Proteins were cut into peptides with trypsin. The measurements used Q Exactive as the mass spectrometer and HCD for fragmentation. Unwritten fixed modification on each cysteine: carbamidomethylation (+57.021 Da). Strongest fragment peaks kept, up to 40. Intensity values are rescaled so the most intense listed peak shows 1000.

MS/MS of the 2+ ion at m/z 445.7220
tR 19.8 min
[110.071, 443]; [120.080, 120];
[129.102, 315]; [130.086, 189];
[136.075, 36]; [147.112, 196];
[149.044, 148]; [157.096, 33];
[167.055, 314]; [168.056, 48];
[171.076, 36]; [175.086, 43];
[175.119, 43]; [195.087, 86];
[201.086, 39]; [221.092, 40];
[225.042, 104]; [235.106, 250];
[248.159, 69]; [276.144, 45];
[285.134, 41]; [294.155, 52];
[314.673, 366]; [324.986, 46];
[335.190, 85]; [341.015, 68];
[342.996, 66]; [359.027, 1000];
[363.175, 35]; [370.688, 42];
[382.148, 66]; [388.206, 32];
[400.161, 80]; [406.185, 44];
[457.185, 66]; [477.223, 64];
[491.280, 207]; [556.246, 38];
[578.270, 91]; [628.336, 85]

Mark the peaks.
y1+ (147.112); y2+ (248.159); y3+ (335.190); y5+ (491.280); y6+ (628.336); y6++ (314.673); y7++ (388.206); b3+ (400.161); b4+ (457.185); b5+ (556.246); y1-H2O+ (129.102); y1-NH3+ (130.086); b3-H2O+ (382.148); a2+ (235.106); internal GV (157.096); internal HG (195.087); internal FH (285.134); internal HGV (294.155); immonium H (110.071); immonium F (120.080)

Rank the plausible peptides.
DFHGVSTK
Confidence in the match: almost certain, 99%

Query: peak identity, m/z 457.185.
m/z 457.185 is due to b4+, that is, the first 4 residues (DFHG), charge 1+.

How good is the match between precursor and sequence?
The error is +0.1 ppm relative to the theoretical m/z of 445.7220.

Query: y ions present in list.
y1, y2, y3, y5, y6 and y7.